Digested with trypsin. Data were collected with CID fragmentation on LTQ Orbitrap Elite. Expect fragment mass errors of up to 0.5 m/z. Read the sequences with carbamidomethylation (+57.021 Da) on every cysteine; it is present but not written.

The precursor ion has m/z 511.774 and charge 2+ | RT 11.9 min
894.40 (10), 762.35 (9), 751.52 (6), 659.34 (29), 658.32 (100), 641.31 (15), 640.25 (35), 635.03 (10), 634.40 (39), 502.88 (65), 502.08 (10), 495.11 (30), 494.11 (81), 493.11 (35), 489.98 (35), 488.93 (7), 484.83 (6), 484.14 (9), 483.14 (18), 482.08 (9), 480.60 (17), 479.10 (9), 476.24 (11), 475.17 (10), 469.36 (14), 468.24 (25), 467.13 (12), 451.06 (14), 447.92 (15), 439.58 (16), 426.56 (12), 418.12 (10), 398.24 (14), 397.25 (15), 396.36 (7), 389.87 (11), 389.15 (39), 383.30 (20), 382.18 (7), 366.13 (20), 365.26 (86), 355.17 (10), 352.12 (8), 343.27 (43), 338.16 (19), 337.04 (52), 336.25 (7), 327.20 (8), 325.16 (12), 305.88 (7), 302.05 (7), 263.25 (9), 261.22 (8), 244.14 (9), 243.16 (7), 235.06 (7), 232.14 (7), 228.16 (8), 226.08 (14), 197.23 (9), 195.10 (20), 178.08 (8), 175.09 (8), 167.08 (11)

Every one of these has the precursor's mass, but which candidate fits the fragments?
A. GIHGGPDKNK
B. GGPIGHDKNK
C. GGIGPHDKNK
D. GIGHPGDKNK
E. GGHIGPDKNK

GIGHPGDKNK, choice D. How many b and y ions match? 9 for A, 8 for B, 9 for C, 11 for D and 8 for E.

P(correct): 99%
Peak identities: b3 228.16, y2-H2O 243.16, y2-NH3 244.14, y2 261.22, b4 365.26, b4 isotope 366.13, y3 389.15, prec-H2O²⁺ 502.88, b7 634.40, y6 658.32, y6 isotope 659.34, b8 762.35